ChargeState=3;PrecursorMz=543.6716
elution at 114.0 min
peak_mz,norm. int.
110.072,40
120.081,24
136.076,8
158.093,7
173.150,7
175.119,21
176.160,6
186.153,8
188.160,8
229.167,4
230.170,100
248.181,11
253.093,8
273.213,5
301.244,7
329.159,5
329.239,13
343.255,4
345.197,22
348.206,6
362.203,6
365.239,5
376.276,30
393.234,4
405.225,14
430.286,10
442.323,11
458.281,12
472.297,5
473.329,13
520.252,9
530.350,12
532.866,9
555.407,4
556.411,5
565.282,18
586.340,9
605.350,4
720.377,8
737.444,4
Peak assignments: imm F at 120.08, imm Y at 136.08, cleaved tag at 230.17, a1 at 365.24, y1 at 376.28, b1 at 393.23, y5(2+) at 532.87, b3 at 565.28
What it could be: {"(tmt)-YGDAFLK(tmt)K(tmt)": "strong"}
Molecular formula: C69[13C]12H128N13[15N]3O18; Monoisotopic mass: 1627.9906 Da; Precursor mass error: +1.4 ppm; Intensity explained: 39%; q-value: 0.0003; Observed mass: 1627.993 Da; Order not shown by the fragments: G2-D3, A4-K7

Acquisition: The biological source of the sample is Emiliania huxleyi. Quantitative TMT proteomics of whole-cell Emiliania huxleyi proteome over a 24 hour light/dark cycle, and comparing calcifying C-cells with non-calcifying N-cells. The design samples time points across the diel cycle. Proteins were digested with trypsin. The spectra come from Q Exactive HF, and fragmentation was by HCD.